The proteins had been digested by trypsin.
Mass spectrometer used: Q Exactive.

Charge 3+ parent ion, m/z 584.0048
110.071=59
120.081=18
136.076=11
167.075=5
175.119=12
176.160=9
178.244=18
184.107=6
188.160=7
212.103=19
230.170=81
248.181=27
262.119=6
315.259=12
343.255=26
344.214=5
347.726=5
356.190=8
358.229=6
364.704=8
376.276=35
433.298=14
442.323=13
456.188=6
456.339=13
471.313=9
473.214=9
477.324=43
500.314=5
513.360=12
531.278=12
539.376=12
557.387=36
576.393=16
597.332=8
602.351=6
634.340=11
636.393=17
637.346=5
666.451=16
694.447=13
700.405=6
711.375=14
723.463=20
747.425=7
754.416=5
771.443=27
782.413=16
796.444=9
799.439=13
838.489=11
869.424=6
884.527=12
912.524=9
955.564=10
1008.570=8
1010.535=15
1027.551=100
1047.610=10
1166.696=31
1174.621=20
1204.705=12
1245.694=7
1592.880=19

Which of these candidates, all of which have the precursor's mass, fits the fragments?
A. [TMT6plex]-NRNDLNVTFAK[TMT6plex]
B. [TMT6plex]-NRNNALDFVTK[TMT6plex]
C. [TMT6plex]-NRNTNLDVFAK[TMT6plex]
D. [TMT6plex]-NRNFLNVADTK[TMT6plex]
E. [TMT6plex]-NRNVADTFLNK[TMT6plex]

B, [TMT6plex]-NRNNALDFVTK[TMT6plex].

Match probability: 99%
Ion assignments: 120.081 (immonium F), 230.170 (cleaved tag), 344.214 (b1), 356.190 (b4-NH3^2+), 364.704 (b4^2+), 376.276 (y1), 477.324 (y2), 500.314 (b2), 576.393 (y3), 597.332 (b3-NH3), 637.346 (b9^2+), 711.375 (b4-NH3), 723.463 (y4), 771.443 (a5), 782.413 (b5-NH3), 799.439 (b5), 838.489 (y5), 884.527 (a6), 912.524 (b6), 1027.551 (b7), 1174.621 (b8)